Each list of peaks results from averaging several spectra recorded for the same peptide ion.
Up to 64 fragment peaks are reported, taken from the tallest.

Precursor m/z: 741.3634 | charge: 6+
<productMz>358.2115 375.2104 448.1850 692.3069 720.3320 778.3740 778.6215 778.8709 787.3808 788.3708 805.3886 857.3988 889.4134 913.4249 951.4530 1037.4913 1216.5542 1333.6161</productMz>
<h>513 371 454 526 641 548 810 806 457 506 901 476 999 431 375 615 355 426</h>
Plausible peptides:
- TTMNPFLVQSTLPYLAPHFDQIANHHYRPAFDEGMQQK [tentative, 60%]
Assignments: y22 3+ (889.4134) | b7 (805.3886) | y6 (720.3320) | y26 3+ (1037.4913) | b6 (692.3069) | int. PFL (358.2115) | b7-H2O (787.3808) | b4 (448.1850) | y22 2+ (1333.6161) | y20 2+ (1216.5542)

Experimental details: Taxonomy: Escherichia coli. Which fragmentation method? HCD.